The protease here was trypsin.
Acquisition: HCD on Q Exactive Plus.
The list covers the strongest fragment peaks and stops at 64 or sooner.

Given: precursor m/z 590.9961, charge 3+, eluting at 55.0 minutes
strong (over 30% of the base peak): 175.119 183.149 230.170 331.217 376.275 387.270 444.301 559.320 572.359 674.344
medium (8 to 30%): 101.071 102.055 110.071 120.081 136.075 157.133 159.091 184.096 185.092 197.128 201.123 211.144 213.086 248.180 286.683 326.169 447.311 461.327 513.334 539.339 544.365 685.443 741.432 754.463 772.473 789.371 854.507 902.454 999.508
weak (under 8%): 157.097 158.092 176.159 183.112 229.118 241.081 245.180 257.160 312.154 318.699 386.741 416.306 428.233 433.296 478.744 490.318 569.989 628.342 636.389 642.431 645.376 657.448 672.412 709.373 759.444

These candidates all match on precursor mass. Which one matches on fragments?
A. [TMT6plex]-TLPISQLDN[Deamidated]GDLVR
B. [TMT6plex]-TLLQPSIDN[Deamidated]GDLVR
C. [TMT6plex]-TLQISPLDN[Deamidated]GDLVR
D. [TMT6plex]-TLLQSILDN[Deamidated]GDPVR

Option: C; peptide: [TMT6plex]-TLQISPLDN[Deamidated]GDLVR.

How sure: 0.99
Peak assignments: imm(Q) = 101.071; int SP-CO = 157.097; y1-NH3 = 158.092; y1 = 175.119; int IS-H2O = 183.112; int PL-CO = 183.149; int SP = 185.092; int IS = 201.123; int PL = 211.144; int LD = 229.118; tag ion = 230.170; y2-NH3 = 257.160; int PLD = 326.169; b1 = 331.217; y3 = 387.270; a2 = 416.306; b2 = 444.301; a3 = 544.365; y5 = 559.320; b3 = 572.359; a4 = 657.448; y6 = 674.344; b4 = 685.443; b5-H2O = 754.463; b5 = 772.473; y7 = 789.371; y8 = 902.454; y9 = 999.508